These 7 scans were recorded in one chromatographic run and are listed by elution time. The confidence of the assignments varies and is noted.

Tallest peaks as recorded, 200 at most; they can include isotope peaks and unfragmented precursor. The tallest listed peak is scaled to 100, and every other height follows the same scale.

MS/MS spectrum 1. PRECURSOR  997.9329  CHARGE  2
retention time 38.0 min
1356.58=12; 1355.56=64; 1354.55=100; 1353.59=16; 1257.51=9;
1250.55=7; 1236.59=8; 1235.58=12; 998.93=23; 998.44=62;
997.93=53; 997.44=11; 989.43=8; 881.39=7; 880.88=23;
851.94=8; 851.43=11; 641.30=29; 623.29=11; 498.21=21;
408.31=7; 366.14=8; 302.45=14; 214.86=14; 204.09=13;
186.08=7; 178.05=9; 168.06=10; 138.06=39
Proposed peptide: FSPATHPSEGLEEN(deam)YC(cam)R
Match probability: 85%
Annotated peaks: 498.21 is y(3), 623.29 is b(6)-H2O, 641.30 is b(6), 880.88 is y(15)²⁺, 997.93 is p²⁺, 998.44 is p²⁺ M+1, 998.93 is p²⁺ M+2, 1235.58 is b(12)-H2O, 1257.51 is y(10), 1354.55 is y(11), 1355.56 is y(11) M+1

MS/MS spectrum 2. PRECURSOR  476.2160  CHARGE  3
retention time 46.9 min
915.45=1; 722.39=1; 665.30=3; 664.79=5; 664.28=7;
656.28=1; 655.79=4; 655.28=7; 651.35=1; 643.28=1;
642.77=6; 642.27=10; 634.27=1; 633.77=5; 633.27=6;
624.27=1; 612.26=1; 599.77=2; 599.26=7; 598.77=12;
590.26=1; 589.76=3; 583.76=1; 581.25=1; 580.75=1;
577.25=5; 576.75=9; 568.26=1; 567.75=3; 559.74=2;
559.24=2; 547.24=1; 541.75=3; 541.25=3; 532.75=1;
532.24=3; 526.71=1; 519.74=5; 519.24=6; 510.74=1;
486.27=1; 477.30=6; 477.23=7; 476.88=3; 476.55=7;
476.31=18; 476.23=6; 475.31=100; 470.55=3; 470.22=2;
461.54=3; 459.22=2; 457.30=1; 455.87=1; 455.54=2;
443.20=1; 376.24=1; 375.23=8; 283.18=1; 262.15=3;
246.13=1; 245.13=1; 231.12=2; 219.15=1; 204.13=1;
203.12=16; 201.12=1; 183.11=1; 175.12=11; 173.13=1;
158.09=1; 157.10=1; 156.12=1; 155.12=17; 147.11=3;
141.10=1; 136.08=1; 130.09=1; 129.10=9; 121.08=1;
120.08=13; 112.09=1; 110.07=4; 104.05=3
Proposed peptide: VMDKYTFELSR with a calcium ion in place of two protons (+37.947 Da); the site is not settled
Match probability: 90%
Annotated peaks: 104.05 is immonium M, 112.09 is immonium R-NH3, 120.08 is immonium F, 121.08 is immonium F M+1, 136.08 is immonium Y, 158.09 is y(1)-NH3, 173.13 is internal LS-CO, 175.12 is y(1), 183.11 is internal LS-H2O, 201.12 is internal LS, 203.12 is a(2), 204.13 is a(2) M+1, 231.12 is b(2), 245.13 is y(2)-NH3, 262.15 is y(2), 375.23 is y(3), 376.24 is y(3) M+1, 470.22 is p-H2O³⁺, 470.55 is p-NH3³⁺, 486.27 is y(4)-H2O, 526.71 is b(8)²⁺, 589.76 is y(9)-H2O²⁺, 590.26 is y(9)-H2O²⁺ M+1, 598.77 is y(9)²⁺, 599.26 is y(9)²⁺ M+1, 651.35 is y(5), 655.28 is y(10)-H2O²⁺, 655.79 is y(10)-H2O²⁺ M+1, 656.28 is y(10)-H2O²⁺ M+2, 664.28 is y(10)²⁺, 915.45 is y(7)

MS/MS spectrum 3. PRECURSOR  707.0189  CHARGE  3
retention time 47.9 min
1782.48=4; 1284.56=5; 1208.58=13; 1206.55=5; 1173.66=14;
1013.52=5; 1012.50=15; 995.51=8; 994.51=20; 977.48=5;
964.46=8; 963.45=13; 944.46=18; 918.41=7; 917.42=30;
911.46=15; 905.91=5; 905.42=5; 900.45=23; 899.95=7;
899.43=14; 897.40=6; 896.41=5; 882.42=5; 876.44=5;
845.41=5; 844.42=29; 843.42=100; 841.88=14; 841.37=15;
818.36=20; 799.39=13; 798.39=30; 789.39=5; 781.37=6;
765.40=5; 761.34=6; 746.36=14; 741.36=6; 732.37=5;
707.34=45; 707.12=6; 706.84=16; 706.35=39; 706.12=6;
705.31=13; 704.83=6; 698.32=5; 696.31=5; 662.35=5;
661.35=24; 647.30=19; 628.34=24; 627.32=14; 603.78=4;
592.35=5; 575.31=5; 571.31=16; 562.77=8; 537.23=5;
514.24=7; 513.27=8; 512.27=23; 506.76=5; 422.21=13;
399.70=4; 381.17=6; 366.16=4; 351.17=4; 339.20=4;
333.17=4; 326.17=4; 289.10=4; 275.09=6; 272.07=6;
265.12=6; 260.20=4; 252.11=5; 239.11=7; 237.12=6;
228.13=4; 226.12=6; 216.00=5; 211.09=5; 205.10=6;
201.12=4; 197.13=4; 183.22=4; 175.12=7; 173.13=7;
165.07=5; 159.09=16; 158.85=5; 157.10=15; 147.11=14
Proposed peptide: HNVYINGITYTPVSST(-h2o)NEK
Match probability: 30%
Runners-up: HNVYINGITYTPVS(-h2o)STNEK, probability 25%; HNVYINGITYTPVSS(-h2o)TNEK, probability 25%; HNVYINGITYTPVSSTNE(-h2o)K, probability 15%
Annotated peaks, assuming the first: 147.11 is y(1), 197.13 is internal PV, 228.13 is internal IN, 237.12 is y(4)²⁺, 252.11 is b(2), 265.12 is internal TY, 333.17 is b(3)-H2O, 351.17 is b(3), 366.16 is internal TYT, 399.70 is b(7)²⁺, 422.21 is y(8)²⁺, 506.76 is b(9)²⁺, 514.24 is b(4), 627.32 is b(5), 647.30 is y(6), 661.35 is y(12)²⁺, 741.36 is b(6), 746.36 is y(7), 781.37 is b(7)-NH3, 798.39 is b(7), 799.39 is b(7) M+1, 843.42 is y(8), 844.42 is y(8) M+1, 876.44 is y(16)-NH3²⁺, 911.46 is b(8), 944.46 is y(9), 994.51 is b(9)-H2O, 995.51 is b(9)-H2O M+1, 1012.50 is b(9), 1208.58 is y(11)

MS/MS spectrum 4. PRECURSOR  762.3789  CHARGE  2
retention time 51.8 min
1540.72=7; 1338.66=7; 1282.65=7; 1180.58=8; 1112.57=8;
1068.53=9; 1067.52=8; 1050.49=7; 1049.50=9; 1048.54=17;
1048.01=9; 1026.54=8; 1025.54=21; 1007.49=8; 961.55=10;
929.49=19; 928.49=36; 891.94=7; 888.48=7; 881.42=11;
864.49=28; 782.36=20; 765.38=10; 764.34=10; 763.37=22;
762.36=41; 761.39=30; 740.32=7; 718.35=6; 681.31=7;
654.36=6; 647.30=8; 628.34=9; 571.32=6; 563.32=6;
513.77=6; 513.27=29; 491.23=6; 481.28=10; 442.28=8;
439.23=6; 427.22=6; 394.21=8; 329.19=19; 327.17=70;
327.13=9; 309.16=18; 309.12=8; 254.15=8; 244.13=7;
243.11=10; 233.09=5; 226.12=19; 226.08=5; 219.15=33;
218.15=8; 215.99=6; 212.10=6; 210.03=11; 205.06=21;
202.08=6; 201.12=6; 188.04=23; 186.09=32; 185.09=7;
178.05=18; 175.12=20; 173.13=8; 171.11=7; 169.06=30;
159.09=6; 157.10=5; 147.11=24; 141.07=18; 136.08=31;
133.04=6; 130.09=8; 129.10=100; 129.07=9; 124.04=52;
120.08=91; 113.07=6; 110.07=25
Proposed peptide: GQGTLSVVTM(diox)YHAK
Match probability: 85%
Annotated peaks: 110.07 is immonium H, 129.10 is y(1)-H2O, 130.09 is y(1)-NH3, 136.08 is immonium Y, 147.11 is y(1), 169.06 is b(2)-NH3, 186.09 is b(2), 201.12 is y(2)-NH3, 218.15 is y(2), 226.08 is b(3)-NH3, 243.11 is b(3), 327.13 is b(4)-NH3, 439.23 is b(5)-H2O, 681.31 is y(5), 764.34 is y(6)-H2O, 782.36 is y(6), 881.42 is y(7), 1049.50 is y(9)-H2O, 1067.52 is y(9), 1180.58 is y(10), 1338.66 is y(12)

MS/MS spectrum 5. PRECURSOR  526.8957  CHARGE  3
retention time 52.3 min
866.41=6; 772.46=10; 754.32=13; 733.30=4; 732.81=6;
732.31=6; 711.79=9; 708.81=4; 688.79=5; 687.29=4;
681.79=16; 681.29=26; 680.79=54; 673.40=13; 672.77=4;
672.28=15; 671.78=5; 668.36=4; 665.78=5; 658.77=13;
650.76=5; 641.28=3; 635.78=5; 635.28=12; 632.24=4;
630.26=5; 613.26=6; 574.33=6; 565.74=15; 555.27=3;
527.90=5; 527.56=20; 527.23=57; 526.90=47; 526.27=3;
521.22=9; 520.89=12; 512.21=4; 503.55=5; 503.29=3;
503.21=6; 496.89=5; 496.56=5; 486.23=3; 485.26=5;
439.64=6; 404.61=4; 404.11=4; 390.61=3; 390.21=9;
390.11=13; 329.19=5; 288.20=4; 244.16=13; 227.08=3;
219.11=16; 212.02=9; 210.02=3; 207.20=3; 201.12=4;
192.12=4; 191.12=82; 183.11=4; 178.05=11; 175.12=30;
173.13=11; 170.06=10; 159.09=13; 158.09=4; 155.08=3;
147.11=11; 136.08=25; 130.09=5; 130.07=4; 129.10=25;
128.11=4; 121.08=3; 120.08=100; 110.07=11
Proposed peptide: AFTEC(cam)C(cam)VVASQLR with a calcium ion in place of two protons (+37.947 Da) (unlocalised)
Match probability: 90%
Annotated peaks: 120.08 is immonium F, 121.08 is immonium F M+1, 158.09 is y(1)-NH3, 175.12 is y(1), 191.12 is a(2), 192.12 is a(2) M+1, 219.11 is b(2), 288.20 is y(2), 503.29 is y(4), 520.89 is p-H2O³⁺, 521.22 is p-H2O³⁺ M+1, 526.90 is p³⁺, 527.23 is p³⁺ M+1, 527.56 is p³⁺ M+2, 527.90 is p³⁺ M+3, 574.33 is y(5), 630.26 is y(10)²⁺, 671.78 is y(11)-H2O²⁺, 672.28 is y(11)-NH3²⁺, 673.40 is y(6), 680.79 is y(11)²⁺, 681.29 is y(11)²⁺ M+1, 681.79 is y(11)²⁺ M+2, 754.32 is y(12)²⁺, 772.46 is y(7)

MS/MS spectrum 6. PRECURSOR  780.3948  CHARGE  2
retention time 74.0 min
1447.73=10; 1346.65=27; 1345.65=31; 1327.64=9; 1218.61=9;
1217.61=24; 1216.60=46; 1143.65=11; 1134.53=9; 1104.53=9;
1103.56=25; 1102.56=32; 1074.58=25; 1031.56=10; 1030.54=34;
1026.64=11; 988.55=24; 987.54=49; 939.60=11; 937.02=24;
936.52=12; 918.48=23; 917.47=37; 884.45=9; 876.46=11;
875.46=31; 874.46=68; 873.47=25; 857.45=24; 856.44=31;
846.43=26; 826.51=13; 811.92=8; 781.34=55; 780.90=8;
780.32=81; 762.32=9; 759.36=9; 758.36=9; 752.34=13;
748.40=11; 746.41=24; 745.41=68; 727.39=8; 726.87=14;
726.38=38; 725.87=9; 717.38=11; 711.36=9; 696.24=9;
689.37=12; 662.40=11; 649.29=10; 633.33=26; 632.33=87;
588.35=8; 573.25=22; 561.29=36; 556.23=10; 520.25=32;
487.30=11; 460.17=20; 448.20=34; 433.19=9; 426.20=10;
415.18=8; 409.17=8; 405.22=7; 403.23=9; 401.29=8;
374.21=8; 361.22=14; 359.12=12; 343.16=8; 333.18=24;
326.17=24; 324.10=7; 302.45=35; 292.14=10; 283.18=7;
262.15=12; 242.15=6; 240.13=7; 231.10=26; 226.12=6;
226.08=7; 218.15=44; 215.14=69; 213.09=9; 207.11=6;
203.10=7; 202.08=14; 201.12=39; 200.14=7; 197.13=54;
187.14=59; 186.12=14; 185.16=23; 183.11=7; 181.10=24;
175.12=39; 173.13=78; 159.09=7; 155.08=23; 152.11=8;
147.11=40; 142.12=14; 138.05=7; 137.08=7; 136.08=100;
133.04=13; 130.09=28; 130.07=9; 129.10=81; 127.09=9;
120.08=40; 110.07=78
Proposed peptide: ITENDIQ(deam)IALDDAK
Match probability: 95%
Annotated peaks: 129.10 is y(1)-H2O, 130.09 is y(1)-NH3, 147.11 is y(1), 187.14 is a(2), 197.13 is b(2)-H2O, 200.14 is y(2)-H2O, 201.12 is y(2)-NH3, 203.10 is internal TE-CO, 213.09 is internal TE-H2O, 215.14 is b(2), 218.15 is y(2), 231.10 is internal TE, 326.17 is b(3)-H2O, 333.18 is y(3), 343.16 is internal NDI, 359.12 is internal END, 415.18 is internal ALDD, 448.20 is y(4), 460.17 is internal TEND, 556.23 is b(5)-NH3, 561.29 is y(5), 573.25 is b(5), 632.33 is y(6), 633.33 is y(6) M+1, 745.41 is y(7), 746.41 is y(7) M+1, 856.44 is y(8)-H2O, 857.45 is y(8)-H2O M+1, 874.46 is y(8), 875.46 is y(8) M+1, 876.46 is y(8) M+2, 987.54 is y(9), 988.55 is y(9) M+1, 1102.56 is y(10), 1103.56 is y(10) M+1, 1216.60 is y(11), 1217.61 is y(11) M+1, 1218.61 is y(11) M+2, 1327.64 is y(12)-H2O, 1345.65 is y(12), 1346.65 is y(12) M+1

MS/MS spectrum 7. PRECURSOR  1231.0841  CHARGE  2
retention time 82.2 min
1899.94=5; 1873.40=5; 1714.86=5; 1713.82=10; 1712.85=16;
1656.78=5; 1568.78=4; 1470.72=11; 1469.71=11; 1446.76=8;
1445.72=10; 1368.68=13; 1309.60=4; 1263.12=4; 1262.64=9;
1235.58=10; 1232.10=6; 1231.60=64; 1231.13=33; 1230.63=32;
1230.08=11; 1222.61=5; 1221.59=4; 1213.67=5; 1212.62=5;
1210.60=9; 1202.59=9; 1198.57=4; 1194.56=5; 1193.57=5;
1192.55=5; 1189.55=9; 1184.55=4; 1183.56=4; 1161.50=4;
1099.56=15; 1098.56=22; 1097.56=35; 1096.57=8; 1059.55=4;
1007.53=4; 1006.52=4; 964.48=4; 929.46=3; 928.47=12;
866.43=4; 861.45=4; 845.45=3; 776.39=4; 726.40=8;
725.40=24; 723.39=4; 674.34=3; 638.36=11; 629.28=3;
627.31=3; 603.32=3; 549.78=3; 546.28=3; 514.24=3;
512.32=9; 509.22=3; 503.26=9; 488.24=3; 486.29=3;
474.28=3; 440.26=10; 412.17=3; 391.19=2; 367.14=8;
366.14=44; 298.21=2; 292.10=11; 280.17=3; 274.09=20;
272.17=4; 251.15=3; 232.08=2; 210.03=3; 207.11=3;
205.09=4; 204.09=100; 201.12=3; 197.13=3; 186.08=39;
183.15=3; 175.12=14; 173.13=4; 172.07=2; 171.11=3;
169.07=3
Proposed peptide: GDNLYWGSVTGSQSNAVSPTPAPR
Match probability: 90%
Annotated peaks: 175.12 is y(1), 272.17 is y(2), 391.19 is internal NLY, 440.26 is y(4), 638.36 is y(6), 725.40 is y(7), 726.40 is y(7) M+1, 776.39 is y(16)-NH3²⁺, 1096.57 is y(11), 1193.57 is y(23)-H2O²⁺, 1202.59 is y(23)²⁺, 1368.68 is y(14), 1469.71 is y(15), 1470.72 is y(15) M+1, 1568.78 is y(16), 1712.85 is y(18)

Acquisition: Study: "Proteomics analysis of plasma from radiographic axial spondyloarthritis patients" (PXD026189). In terms of species, the sample is from Homo sapiens. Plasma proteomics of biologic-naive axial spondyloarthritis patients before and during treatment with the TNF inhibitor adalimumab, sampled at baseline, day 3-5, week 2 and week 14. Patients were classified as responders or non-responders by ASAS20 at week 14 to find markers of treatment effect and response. Experimental condition: material: depleted plasma; time: baseline; treatment: none (pre-treatment); clinical group: axial spondyloarthritis, responder. Cleaved with trypsin. These spectra were measured on Q Exactive HF.